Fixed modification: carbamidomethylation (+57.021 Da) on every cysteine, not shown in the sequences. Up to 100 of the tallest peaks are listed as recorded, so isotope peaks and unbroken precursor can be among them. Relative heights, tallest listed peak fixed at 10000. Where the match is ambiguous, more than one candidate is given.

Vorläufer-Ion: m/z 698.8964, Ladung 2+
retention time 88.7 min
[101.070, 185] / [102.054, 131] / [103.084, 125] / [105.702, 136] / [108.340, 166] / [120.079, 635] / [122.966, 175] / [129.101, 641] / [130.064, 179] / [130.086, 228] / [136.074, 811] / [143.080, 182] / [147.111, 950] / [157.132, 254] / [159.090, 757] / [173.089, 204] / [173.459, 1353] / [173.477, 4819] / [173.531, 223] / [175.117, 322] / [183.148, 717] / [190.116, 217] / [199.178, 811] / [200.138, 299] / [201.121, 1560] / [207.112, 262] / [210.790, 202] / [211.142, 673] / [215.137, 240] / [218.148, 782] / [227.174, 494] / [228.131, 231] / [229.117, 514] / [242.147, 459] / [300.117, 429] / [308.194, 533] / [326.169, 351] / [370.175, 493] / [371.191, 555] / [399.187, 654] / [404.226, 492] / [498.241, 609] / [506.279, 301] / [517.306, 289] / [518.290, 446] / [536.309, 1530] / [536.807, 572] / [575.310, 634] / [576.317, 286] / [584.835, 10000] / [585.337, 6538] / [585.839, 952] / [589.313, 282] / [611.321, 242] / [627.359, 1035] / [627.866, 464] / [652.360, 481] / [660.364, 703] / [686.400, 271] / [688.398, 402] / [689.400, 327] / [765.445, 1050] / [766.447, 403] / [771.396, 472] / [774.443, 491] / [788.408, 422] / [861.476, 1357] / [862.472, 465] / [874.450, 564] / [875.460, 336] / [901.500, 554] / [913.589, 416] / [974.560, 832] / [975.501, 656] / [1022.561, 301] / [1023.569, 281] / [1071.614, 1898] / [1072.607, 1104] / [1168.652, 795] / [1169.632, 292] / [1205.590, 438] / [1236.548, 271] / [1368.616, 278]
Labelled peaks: 129.101 (y1-H2O), 130.086 (y1-NH3), 147.111 (y1), 159.090 (W immonium), 183.148 (internal LP-CO), 199.178 (internal II-CO), 200.138 (y2-H2O), 201.121 (a2), 211.142 (internal LP), 218.148 (y2), 227.174 (internal II), 229.117 (b2), 308.194 (internal LPP), 326.169 (b3), 404.226 (y3), 517.306 (y4), 518.290 (b5-H2O), 536.309 (b5), 584.835 (y11++), 585.337 (y11++ iso1), 585.839 (y11++ iso2), 774.443 (y7), 861.476 (y8), 862.472 (y8 iso1), 974.560 (y9), 1071.614 (y10), 1072.607 (y10 iso1), 1168.652 (y11)
Match: DLPPISGSIIWAK
Confidence: near certain, 99%
Mods: none | Elemental formula: C66H105N15O18 | Monoisotopic mass: 1395.7762 Da | Backbone bonds with an ion: 9 of 12 | Stretches of unproven order: D1-L2, G7-I9

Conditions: Species of origin: Labeo rohita. The digestion used trypsin. The peptide ions were fragmented by HCD; the mass spectrometer was Orbitrap Fusion.